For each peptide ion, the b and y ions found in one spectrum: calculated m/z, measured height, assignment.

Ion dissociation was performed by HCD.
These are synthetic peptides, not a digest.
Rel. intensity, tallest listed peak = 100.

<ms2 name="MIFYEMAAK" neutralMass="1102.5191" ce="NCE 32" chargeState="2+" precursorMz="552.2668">
<peaks>
<ion mz="147.113" intensity="8" annotation="y1"/>
<ion mz="245.132" intensity="31" annotation="b2"/>
<ion mz="289.187" intensity="10" annotation="y3"/>
<ion mz="392.200" intensity="3" annotation="b3"/>
<ion mz="420.228" intensity="17" annotation="y4"/>
<ion mz="430.205" intensity="2" annotation="y7 2+"/>
<ion mz="549.270" intensity="18" annotation="y5"/>
<ion mz="712.333" intensity="29" annotation="y6"/>
<ion mz="859.402" intensity="100" annotation="y7"/>
<ion mz="972.486" intensity="14" annotation="y8"/>
</peaks>
</ms2>

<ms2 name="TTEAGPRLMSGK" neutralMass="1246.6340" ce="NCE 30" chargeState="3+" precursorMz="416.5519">
<peaks>
<ion mz="147.113" intensity="42" annotation="y1"/>
<ion mz="203.103" intensity="43" annotation="b2"/>
<ion mz="204.134" intensity="27" annotation="y2"/>
<ion mz="291.166" intensity="27" annotation="y3"/>
<ion mz="394.726" intensity="11" annotation="y7 2+"/>
<ion mz="403.182" intensity="3" annotation="b4"/>
<ion mz="422.207" intensity="5" annotation="y4"/>
<ion mz="423.237" intensity="41" annotation="y8 2+"/>
<ion mz="458.755" intensity="93" annotation="y9 2+"/>
<ion mz="522.761" intensity="2" annotation="b10 2+"/>
<ion mz="523.277" intensity="100" annotation="y10 2+"/>
<ion mz="535.291" intensity="5" annotation="y5"/>
<ion mz="573.800" intensity="51" annotation="y11 2+"/>
<ion mz="845.466" intensity="21" annotation="y8"/>
<ion mz="916.503" intensity="24" annotation="y9"/>
<ion mz="1045.546" intensity="2" annotation="y10"/>
</peaks>
</ms2>

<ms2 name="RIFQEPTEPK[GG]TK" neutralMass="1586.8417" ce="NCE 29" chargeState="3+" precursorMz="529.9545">
<peaks>
<ion mz="147.113" intensity="9" annotation="y1"/>
<ion mz="248.160" intensity="3" annotation="y2"/>
<ion mz="270.192" intensity="9" annotation="b2"/>
<ion mz="273.163" intensity="9" annotation="b4 2+"/>
<ion mz="294.179" intensity="21" annotation="y4 2+"/>
<ion mz="337.685" intensity="6" annotation="b5 2+"/>
<ion mz="417.261" intensity="28" annotation="b3"/>
<ion mz="436.735" intensity="3" annotation="b7 2+"/>
<ion mz="457.751" intensity="35" annotation="y7 2+"/>
<ion mz="490.298" intensity="8" annotation="y3"/>
<ion mz="545.319" intensity="51" annotation="b4"/>
<ion mz="587.351" intensity="100" annotation="y4"/>
<ion mz="674.362" intensity="97" annotation="b5"/>
<ion mz="716.394" intensity="17" annotation="y5"/>
<ion mz="817.441" intensity="19" annotation="y6"/>
<ion mz="872.462" intensity="9" annotation="b7"/>
<ion mz="914.494" intensity="29" annotation="y7"/>
<ion mz="1001.505" intensity="9" annotation="b8"/>
</peaks>
</ms2>

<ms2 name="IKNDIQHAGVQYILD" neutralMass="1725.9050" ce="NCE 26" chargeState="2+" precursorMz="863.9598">
<peaks>
<ion mz="242.186" intensity="5" annotation="b2"/>
<ion mz="247.129" intensity="10" annotation="y2"/>
<ion mz="356.229" intensity="1" annotation="b3"/>
<ion mz="360.213" intensity="2" annotation="y3"/>
<ion mz="471.256" intensity="5" annotation="b4"/>
<ion mz="523.276" intensity="2" annotation="y4"/>
<ion mz="538.796" intensity="2" annotation="b10 2+"/>
<ion mz="584.340" intensity="3" annotation="b5"/>
<ion mz="602.825" intensity="27" annotation="b11 2+"/>
<ion mz="651.335" intensity="3" annotation="y5"/>
<ion mz="684.357" intensity="94" annotation="b12 2+"/>
<ion mz="712.399" intensity="4" annotation="b6"/>
<ion mz="740.899" intensity="100" annotation="b13 2+"/>
<ion mz="797.441" intensity="47" annotation="b14 2+"/>
<ion mz="807.425" intensity="4" annotation="y7"/>
<ion mz="849.458" intensity="6" annotation="b7"/>
<ion mz="878.462" intensity="2" annotation="y8"/>
<ion mz="920.495" intensity="7" annotation="b8"/>
<ion mz="977.516" intensity="2" annotation="b9"/>
<ion mz="1015.521" intensity="5" annotation="y9"/>
<ion mz="1076.585" intensity="10" annotation="b10"/>
<ion mz="1143.579" intensity="2" annotation="y10"/>
<ion mz="1204.643" intensity="9" annotation="b11"/>
<ion mz="1256.663" intensity="2" annotation="y11"/>
<ion mz="1367.707" intensity="6" annotation="b12"/>
<ion mz="1480.791" intensity="3" annotation="b13"/>
<ion mz="1485.733" intensity="4" annotation="y13"/>
</peaks>
</ms2>

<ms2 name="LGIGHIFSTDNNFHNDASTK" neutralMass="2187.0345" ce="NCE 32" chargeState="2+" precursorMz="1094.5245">
<peaks>
<ion mz="147.113" intensity="7" annotation="y1"/>
<ion mz="248.160" intensity="5" annotation="y2"/>
<ion mz="335.193" intensity="11" annotation="y3"/>
<ion mz="406.230" intensity="30" annotation="y4"/>
<ion mz="478.277" intensity="100" annotation="b5"/>
<ion mz="521.257" intensity="18" annotation="y5"/>
<ion mz="591.361" intensity="77" annotation="b6"/>
<ion mz="635.299" intensity="34" annotation="y6"/>
<ion mz="738.430" intensity="30" annotation="b7"/>
<ion mz="772.358" intensity="36" annotation="y7"/>
<ion mz="825.462" intensity="9" annotation="b8"/>
<ion mz="834.400" intensity="9" annotation="b15 2+"/>
<ion mz="891.913" intensity="16" annotation="b16 2+"/>
<ion mz="919.427" intensity="11" annotation="y8"/>
<ion mz="924.419" intensity="25" annotation="y16 2+"/>
<ion mz="927.432" intensity="16" annotation="b17 2+"/>
<ion mz="952.930" intensity="23" annotation="y17 2+"/>
<ion mz="970.948" intensity="7" annotation="b18 2+"/>
<ion mz="1009.472" intensity="5" annotation="y18 2+"/>
<ion mz="1033.470" intensity="9" annotation="y9"/>
<ion mz="1037.983" intensity="14" annotation="y19 2+"/>
<ion mz="1041.536" intensity="16" annotation="b10"/>
<ion mz="1147.513" intensity="36" annotation="y10"/>
<ion mz="1155.579" intensity="7" annotation="b11"/>
<ion mz="1262.540" intensity="16" annotation="y11"/>
<ion mz="1269.622" intensity="9" annotation="b12"/>
<ion mz="1363.587" intensity="16" annotation="y12"/>
<ion mz="1416.691" intensity="16" annotation="b13"/>
<ion mz="1450.619" intensity="55" annotation="y13"/>
<ion mz="1553.750" intensity="9" annotation="b14"/>
<ion mz="1597.688" intensity="84" annotation="y14"/>
<ion mz="1710.772" intensity="27" annotation="y15"/>
<ion mz="1782.819" intensity="11" annotation="b16"/>
</peaks>
</ms2>

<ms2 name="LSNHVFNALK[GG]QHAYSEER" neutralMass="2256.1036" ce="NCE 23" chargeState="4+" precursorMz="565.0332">
<peaks>
<ion mz="175.119" intensity="2" annotation="y1"/>
<ion mz="201.123" intensity="6" annotation="b2"/>
<ion mz="276.150" intensity="3" annotation="b5 2+"/>
<ion mz="304.162" intensity="8" annotation="y2"/>
<ion mz="349.685" intensity="4" annotation="b6 2+"/>
<ion mz="377.672" intensity="2" annotation="y6 2+"/>
<ion mz="406.706" intensity="14" annotation="b7 2+"/>
<ion mz="421.202" intensity="3" annotation="y9 3+"/>
<ion mz="433.204" intensity="3" annotation="y3"/>
<ion mz="442.225" intensity="22" annotation="b8 2+"/>
<ion mz="446.201" intensity="2" annotation="y7 2+"/>
<ion mz="452.225" intensity="4" annotation="b4"/>
<ion mz="458.897" intensity="17" annotation="y10 3+"/>
<ion mz="482.576" intensity="13" annotation="y11 3+"/>
<ion mz="498.767" intensity="4" annotation="b9 2+"/>
<ion mz="501.932" intensity="4" annotation="b12 3+"/>
<ion mz="510.231" intensity="12" annotation="y8 2+"/>
<ion mz="520.236" intensity="9" annotation="y4"/>
<ion mz="520.590" intensity="6" annotation="y12 3+"/>
<ion mz="525.611" intensity="7" annotation="b13 3+"/>
<ion mz="551.294" intensity="14" annotation="b5"/>
<ion mz="569.613" intensity="8" annotation="y13 3+"/>
<ion mz="579.966" intensity="2" annotation="b14 3+"/>
<ion mz="602.636" intensity="2" annotation="y14 3+"/>
<ion mz="619.836" intensity="7" annotation="b10 2+"/>
<ion mz="631.300" intensity="100" annotation="y9 2+"/>
<ion mz="648.322" intensity="6" annotation="y15 3+"/>
<ion mz="651.990" intensity="4" annotation="b16 3+"/>
<ion mz="683.299" intensity="15" annotation="y5"/>
<ion mz="686.336" intensity="30" annotation="y16 3+"/>
<ion mz="687.842" intensity="72" annotation="y10 2+"/>
<ion mz="698.362" intensity="8" annotation="b6"/>
<ion mz="715.347" intensity="92" annotation="y17 3+"/>
<ion mz="723.360" intensity="41" annotation="y11 2+"/>
<ion mz="752.394" intensity="5" annotation="b12 2+"/>
<ion mz="754.337" intensity="8" annotation="y6"/>
<ion mz="780.382" intensity="26" annotation="y12 2+"/>
<ion mz="812.405" intensity="12" annotation="b7"/>
<ion mz="853.916" intensity="9" annotation="y13 2+"/>
<ion mz="883.442" intensity="24" annotation="b8"/>
<ion mz="891.396" intensity="3" annotation="y7"/>
<ion mz="903.450" intensity="3" annotation="y14 2+"/>
<ion mz="996.526" intensity="3" annotation="b9"/>
<ion mz="1019.454" intensity="2" annotation="y8"/>
</peaks>
</ms2>

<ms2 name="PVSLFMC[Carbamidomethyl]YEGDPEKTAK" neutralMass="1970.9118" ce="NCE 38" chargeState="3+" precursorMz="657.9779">
<peaks>
<ion mz="147.113" intensity="20" annotation="y1"/>
<ion mz="197.128" intensity="36" annotation="b2"/>
<ion mz="218.150" intensity="10" annotation="y2"/>
<ion mz="284.160" intensity="33" annotation="b3"/>
<ion mz="319.198" intensity="22" annotation="y3"/>
<ion mz="337.198" intensity="18" annotation="y6 2+"/>
<ion mz="397.245" intensity="23" annotation="b4"/>
<ion mz="447.293" intensity="28" annotation="y4"/>
<ion mz="544.313" intensity="27" annotation="b5"/>
<ion mz="576.335" intensity="8" annotation="y5"/>
<ion mz="673.388" intensity="100" annotation="y6"/>
<ion mz="675.353" intensity="10" annotation="b6"/>
<ion mz="845.436" intensity="29" annotation="y8"/>
<ion mz="974.479" intensity="18" annotation="y9"/>
<ion mz="1137.542" intensity="11" annotation="y10"/>
<ion mz="1297.573" intensity="8" annotation="y11"/>
<ion mz="1299.538" intensity="2" annotation="b11"/>
</peaks>
</ms2>

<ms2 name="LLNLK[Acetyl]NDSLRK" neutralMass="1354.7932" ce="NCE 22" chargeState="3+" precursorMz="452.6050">
<peaks>
<ion mz="227.175" intensity="11" annotation="b2"/>
<ion mz="341.218" intensity="2" annotation="b3"/>
<ion mz="451.756" intensity="6" annotation="y7 2+"/>
<ion mz="503.330" intensity="1" annotation="y4"/>
<ion mz="508.298" intensity="8" annotation="y8 2+"/>
<ion mz="565.320" intensity="100" annotation="y9 2+"/>
<ion mz="621.862" intensity="28" annotation="y10 2+"/>
<ion mz="732.400" intensity="2" annotation="y6"/>
<ion mz="902.505" intensity="2" annotation="y7"/>
</peaks>
</ms2>

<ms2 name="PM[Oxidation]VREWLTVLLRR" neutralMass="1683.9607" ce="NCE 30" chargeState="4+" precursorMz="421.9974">
<peaks>
<ion mz="175.119" intensity="23" annotation="y1"/>
<ion mz="222.656" intensity="2" annotation="y3 2+"/>
<ion mz="245.095" intensity="6" annotation="b2"/>
<ion mz="250.636" intensity="4" annotation="b4 2+"/>
<ion mz="279.198" intensity="4" annotation="y4 2+"/>
<ion mz="315.157" intensity="4" annotation="b5 2+"/>
<ion mz="328.732" intensity="6" annotation="y5 2+"/>
<ion mz="331.220" intensity="2" annotation="y2"/>
<ion mz="379.256" intensity="34" annotation="y6 2+"/>
<ion mz="408.197" intensity="4" annotation="b6 2+"/>
<ion mz="435.798" intensity="26" annotation="y7 2+"/>
<ion mz="444.304" intensity="6" annotation="y3"/>
<ion mz="447.942" intensity="11" annotation="y10 3+"/>
<ion mz="464.739" intensity="4" annotation="b7 2+"/>
<ion mz="480.965" intensity="100" annotation="y11 3+"/>
<ion mz="504.290" intensity="2" annotation="b12 3+"/>
<ion mz="528.837" intensity="11" annotation="y8 2+"/>
<ion mz="529.977" intensity="94" annotation="y12 3+"/>
<ion mz="557.388" intensity="6" annotation="y4"/>
<ion mz="593.359" intensity="11" annotation="y9 2+"/>
</peaks>
</ms2>

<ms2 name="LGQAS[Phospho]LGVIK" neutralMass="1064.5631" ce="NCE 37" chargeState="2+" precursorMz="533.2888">
<peaks>
<ion mz="147.113" intensity="97" annotation="y1"/>
<ion mz="171.113" intensity="35" annotation="b2"/>
<ion mz="260.197" intensity="81" annotation="y2"/>
<ion mz="299.171" intensity="32" annotation="b3"/>
<ion mz="359.265" intensity="17" annotation="y3"/>
<ion mz="416.287" intensity="100" annotation="y4"/>
<ion mz="529.371" intensity="28" annotation="y5"/>
<ion mz="696.369" intensity="18" annotation="y6"/>
</peaks>
</ms2>

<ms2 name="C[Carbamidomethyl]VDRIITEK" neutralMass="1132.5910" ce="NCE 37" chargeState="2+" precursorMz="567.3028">
<peaks>
<ion mz="147.113" intensity="100" annotation="y1"/>
<ion mz="260.106" intensity="16" annotation="b2"/>
<ion mz="266.121" intensity="11" annotation="b4 2+"/>
<ion mz="276.155" intensity="30" annotation="y2"/>
<ion mz="322.663" intensity="18" annotation="b5 2+"/>
<ion mz="375.133" intensity="8" annotation="b3"/>
<ion mz="377.203" intensity="45" annotation="y3"/>
<ion mz="379.205" intensity="5" annotation="b6 2+"/>
<ion mz="380.240" intensity="6" annotation="y6 2+"/>
<ion mz="429.729" intensity="6" annotation="b7 2+"/>
<ion mz="487.287" intensity="3" annotation="y8 2+"/>
<ion mz="490.287" intensity="9" annotation="y4"/>
<ion mz="531.234" intensity="58" annotation="b4"/>
<ion mz="603.371" intensity="2" annotation="y5"/>
<ion mz="644.318" intensity="70" annotation="b5"/>
<ion mz="757.403" intensity="64" annotation="b6"/>
<ion mz="759.472" intensity="10" annotation="y6"/>
<ion mz="858.450" intensity="45" annotation="b7"/>
<ion mz="874.499" intensity="33" annotation="y7"/>
<ion mz="973.568" intensity="7" annotation="y8"/>
<ion mz="987.493" intensity="57" annotation="b8"/>
</peaks>
</ms2>

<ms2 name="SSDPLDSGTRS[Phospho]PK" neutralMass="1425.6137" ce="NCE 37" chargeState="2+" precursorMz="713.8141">
<peaks>
<ion mz="147.113" intensity="18" annotation="y1"/>
<ion mz="175.071" intensity="20" annotation="b2"/>
<ion mz="244.166" intensity="80" annotation="y2"/>
<ion mz="290.098" intensity="38" annotation="b3"/>
<ion mz="387.151" intensity="37" annotation="b4"/>
<ion mz="406.687" intensity="13" annotation="y7 2+"/>
<ion mz="411.164" intensity="7" annotation="y3"/>
<ion mz="464.200" intensity="7" annotation="y8 2+"/>
<ion mz="500.235" intensity="8" annotation="b5"/>
<ion mz="567.265" intensity="6" annotation="y4"/>
<ion mz="569.269" intensity="100" annotation="y10 2+"/>
<ion mz="615.262" intensity="6" annotation="b6"/>
<ion mz="626.782" intensity="11" annotation="y11 2+"/>
<ion mz="725.334" intensity="18" annotation="y6"/>
<ion mz="812.366" intensity="72" annotation="y7"/>
<ion mz="927.393" intensity="51" annotation="y8"/>
<ion mz="1016.464" intensity="9" annotation="b10"/>
<ion mz="1137.530" intensity="22" annotation="y10"/>
</peaks>
</ms2>

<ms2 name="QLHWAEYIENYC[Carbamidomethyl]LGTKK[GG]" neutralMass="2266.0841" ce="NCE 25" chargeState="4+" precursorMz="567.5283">
<peaks>
<ion mz="131.081" intensity="1" annotation="y1 2+"/>
<ion mz="242.150" intensity="3" annotation="b2"/>
<ion mz="245.653" intensity="3" annotation="y3 2+"/>
<ion mz="261.156" intensity="14" annotation="y1"/>
<ion mz="274.164" intensity="2" annotation="y4 2+"/>
<ion mz="318.666" intensity="3" annotation="b5 2+"/>
<ion mz="330.706" intensity="4" annotation="y5 2+"/>
<ion mz="379.209" intensity="6" annotation="b3"/>
<ion mz="383.188" intensity="10" annotation="b6 2+"/>
<ion mz="389.251" intensity="9" annotation="y2"/>
<ion mz="410.721" intensity="12" annotation="y6 2+"/>
<ion mz="447.227" intensity="3" annotation="y10 3+"/>
<ion mz="464.719" intensity="24" annotation="b7 2+"/>
<ion mz="490.298" intensity="21" annotation="y3"/>
<ion mz="492.253" intensity="20" annotation="y7 2+"/>
<ion mz="521.261" intensity="17" annotation="b8 2+"/>
<ion mz="547.320" intensity="100" annotation="y4"/>
<ion mz="549.274" intensity="28" annotation="y8 2+"/>
<ion mz="565.288" intensity="3" annotation="b4"/>
<ion mz="585.783" intensity="23" annotation="b9 2+"/>
<ion mz="613.795" intensity="38" annotation="y9 2+"/>
<ion mz="636.325" intensity="8" annotation="b5"/>
<ion mz="642.804" intensity="33" annotation="b10 2+"/>
<ion mz="660.404" intensity="63" annotation="y5"/>
<ion mz="670.337" intensity="16" annotation="y10 2+"/>
<ion mz="713.682" intensity="7" annotation="y16 3+"/>
<ion mz="751.869" intensity="8" annotation="y11 2+"/>
<ion mz="765.368" intensity="37" annotation="b6"/>
<ion mz="804.351" intensity="3" annotation="b12 2+"/>
<ion mz="820.435" intensity="35" annotation="y6"/>
<ion mz="928.431" intensity="75" annotation="b7"/>
<ion mz="983.498" intensity="9" annotation="y7"/>
<ion mz="1041.515" intensity="14" annotation="b8"/>
<ion mz="1170.558" intensity="6" annotation="b9"/>
<ion mz="1284.601" intensity="4" annotation="b10"/>
</peaks>
</ms2>

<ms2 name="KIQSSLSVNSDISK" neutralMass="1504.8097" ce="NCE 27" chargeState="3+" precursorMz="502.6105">
<peaks>
<ion mz="147.113" intensity="3" annotation="y1"/>
<ion mz="234.145" intensity="9" annotation="y2"/>
<ion mz="272.658" intensity="2" annotation="b5 2+"/>
<ion mz="332.169" intensity="4" annotation="y6 2+"/>
<ion mz="347.229" intensity="7" annotation="y3"/>
<ion mz="370.245" intensity="4" annotation="b3"/>
<ion mz="372.716" intensity="9" annotation="b7 2+"/>
<ion mz="381.703" intensity="6" annotation="y7 2+"/>
<ion mz="425.219" intensity="3" annotation="y8 2+"/>
<ion mz="457.277" intensity="2" annotation="b4"/>
<ion mz="462.256" intensity="6" annotation="y4"/>
<ion mz="544.309" intensity="22" annotation="b5"/>
<ion mz="549.288" intensity="26" annotation="y5"/>
<ion mz="657.393" intensity="25" annotation="b6"/>
<ion mz="663.331" intensity="100" annotation="y6"/>
<ion mz="744.425" intensity="38" annotation="b7"/>
<ion mz="762.399" intensity="19" annotation="y7"/>
<ion mz="843.493" intensity="7" annotation="b8"/>
<ion mz="849.431" intensity="22" annotation="y8"/>
<ion mz="962.515" intensity="1" annotation="y9"/>
</peaks>
</ms2>